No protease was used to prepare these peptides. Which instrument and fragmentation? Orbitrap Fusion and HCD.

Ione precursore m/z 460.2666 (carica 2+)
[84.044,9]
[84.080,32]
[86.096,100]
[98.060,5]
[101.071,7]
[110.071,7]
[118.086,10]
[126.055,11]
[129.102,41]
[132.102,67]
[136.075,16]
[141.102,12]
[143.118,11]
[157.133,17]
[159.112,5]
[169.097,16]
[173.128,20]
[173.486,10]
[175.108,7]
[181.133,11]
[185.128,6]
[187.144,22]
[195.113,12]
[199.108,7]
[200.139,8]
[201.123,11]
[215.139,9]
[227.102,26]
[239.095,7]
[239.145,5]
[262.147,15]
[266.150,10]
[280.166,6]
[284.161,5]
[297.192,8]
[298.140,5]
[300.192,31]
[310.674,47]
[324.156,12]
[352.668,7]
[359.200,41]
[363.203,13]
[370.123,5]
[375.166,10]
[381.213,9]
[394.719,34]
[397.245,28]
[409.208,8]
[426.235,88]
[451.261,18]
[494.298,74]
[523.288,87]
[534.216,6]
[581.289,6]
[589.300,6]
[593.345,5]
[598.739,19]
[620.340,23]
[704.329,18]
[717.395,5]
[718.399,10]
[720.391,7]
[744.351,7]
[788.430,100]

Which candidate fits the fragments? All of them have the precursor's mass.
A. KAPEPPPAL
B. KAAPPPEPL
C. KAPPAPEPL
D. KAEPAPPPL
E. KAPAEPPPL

A. Number of matched b and y ions: 16 for A, 5 for B, 6 for C, 7 for D and 6 for E.

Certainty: firm, 99%
Peak annotations: 84.044 = immonium E-H2O; 84.080 = immonium K-NH3; 86.096 = immonium L/I; 132.102 = y1; 141.102 = internal AP-CO; 169.097 = internal AP; 185.128 = y2-H2O; 195.113 = internal PP; 199.108 = internal PE-CO; 200.139 = b2; 227.102 = internal PE; 262.147 = b5^2; 266.150 = internal PPA; 280.166 = b3-NH3; 297.192 = b3; 298.140 = internal APE; 300.192 = y3; 310.674 = b6^2; 324.156 = internal PEP; 359.200 = b7^2; 363.203 = internal PPPA; 394.719 = b8^2; 397.245 = y4; 409.208 = b4-NH3; 426.235 = b4; 451.261 = precursor-H2O^2; 494.298 = y5; 523.288 = b5; 589.300 = internal PEPPPA; 620.340 = b6; 717.395 = b7; 720.391 = y7; 788.430 = b8